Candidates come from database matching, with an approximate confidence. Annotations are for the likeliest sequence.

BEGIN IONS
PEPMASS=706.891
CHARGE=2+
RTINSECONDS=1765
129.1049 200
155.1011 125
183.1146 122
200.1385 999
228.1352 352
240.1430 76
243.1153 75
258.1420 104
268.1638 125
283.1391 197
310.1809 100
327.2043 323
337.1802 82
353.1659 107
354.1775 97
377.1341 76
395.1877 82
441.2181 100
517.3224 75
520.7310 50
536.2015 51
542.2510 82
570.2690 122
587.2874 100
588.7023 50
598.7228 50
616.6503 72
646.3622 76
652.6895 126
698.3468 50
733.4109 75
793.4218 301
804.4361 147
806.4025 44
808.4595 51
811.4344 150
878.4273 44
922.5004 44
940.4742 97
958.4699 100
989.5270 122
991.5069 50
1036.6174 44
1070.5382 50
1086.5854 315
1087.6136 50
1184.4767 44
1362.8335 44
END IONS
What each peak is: y6 = 733.4109, y9 = 989.5270, y10 = 1086.5854, b2 = 228.1352, b3 = 327.2043, y2-H2O = 258.1420, b3-NH3 = 310.1809, b9-H2O = 878.4273, a2 = 200.1385, internal-PGQ = 283.1391, internal-PGQA = 354.1775
Putative IDs:
1. NLVPGQASEKLEK: 0.90
Modified residues: none; Explained intensity: 45%; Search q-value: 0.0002; Source protein: Hypothetical membrane protein (Cgl0298, Q8NTK9); Position in protein: 149-161; Measured neutral mass: 1411.767 Da; Residues the ladder does not order: N1-L2, G5-A7, S8-K13

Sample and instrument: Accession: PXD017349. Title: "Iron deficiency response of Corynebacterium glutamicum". This sample is of Corynebacterium glutamicum ATCC 13032 origin. Recorded for this sample: strain: ATCC 13032; genotype: wild type; material: cells; medium: glucose minimal medium; time: late exponential phase; treatment: regular iron; dose: 36 µM iron. Protein digestion was performed with trypsin. Data acquired on TripleTOF 6600.